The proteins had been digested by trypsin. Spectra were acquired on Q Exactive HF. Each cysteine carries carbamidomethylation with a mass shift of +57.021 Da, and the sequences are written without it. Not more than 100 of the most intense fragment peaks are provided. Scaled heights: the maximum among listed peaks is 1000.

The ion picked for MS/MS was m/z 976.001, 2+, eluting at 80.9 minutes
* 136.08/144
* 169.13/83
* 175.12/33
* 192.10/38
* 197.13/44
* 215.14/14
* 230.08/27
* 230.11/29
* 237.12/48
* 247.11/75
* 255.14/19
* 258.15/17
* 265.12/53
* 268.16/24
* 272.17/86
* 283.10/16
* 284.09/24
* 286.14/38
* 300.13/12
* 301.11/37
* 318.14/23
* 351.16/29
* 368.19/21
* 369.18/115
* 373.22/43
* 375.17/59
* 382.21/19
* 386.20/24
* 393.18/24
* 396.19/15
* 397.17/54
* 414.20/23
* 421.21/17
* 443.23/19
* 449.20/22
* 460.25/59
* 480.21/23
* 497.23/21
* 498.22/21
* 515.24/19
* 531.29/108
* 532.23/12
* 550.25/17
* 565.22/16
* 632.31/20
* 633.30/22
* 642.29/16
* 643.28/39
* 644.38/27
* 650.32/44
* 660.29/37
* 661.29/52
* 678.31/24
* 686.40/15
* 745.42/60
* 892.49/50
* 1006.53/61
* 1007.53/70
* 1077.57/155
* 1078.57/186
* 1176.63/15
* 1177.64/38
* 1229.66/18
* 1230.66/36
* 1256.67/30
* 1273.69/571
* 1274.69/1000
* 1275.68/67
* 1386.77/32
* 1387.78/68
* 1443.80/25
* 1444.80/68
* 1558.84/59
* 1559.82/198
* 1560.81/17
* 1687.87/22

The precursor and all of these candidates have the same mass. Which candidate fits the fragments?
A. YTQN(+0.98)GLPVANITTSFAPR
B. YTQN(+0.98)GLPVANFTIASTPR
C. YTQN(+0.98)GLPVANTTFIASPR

Best fit: B
Matching the b and y ions to the spectrum gives 14 for A, 18 for B and 14 for C.

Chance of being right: 98%
Interpreted peaks:
- imm. Y, 136.08
- int. PV-28, 169.13
- y1, 175.12
- int. PV, 197.13
- int. TI, 215.14
- int. TQ, 230.11
- a2, 237.12
- b2-18, 247.11
- y2-17, 255.14
- b2, 265.12
- int. GLP, 268.16
- y2, 272.17
- int. N(+0.98)GL, 286.14
- int. QN(+0.98)G, 301.11
- y3, 373.22
- b3-18, 375.17
- int. PVAN, 382.21
- b3, 393.18
- int. QN(+0.98)GL, 414.20
- y4, 460.25
- y5, 531.29
- b5, 565.22
- y6, 644.38
- a6, 650.32
- b6-18, 660.29
- b6, 678.31
- y7, 745.42
- y8, 892.49
- y9, 1006.53
- y9+i, 1007.53
- y10, 1077.57
- y10+i, 1078.57
- y11, 1176.63
- y12-17, 1256.67
- y12, 1273.69
- y13, 1386.77
- y14, 1443.80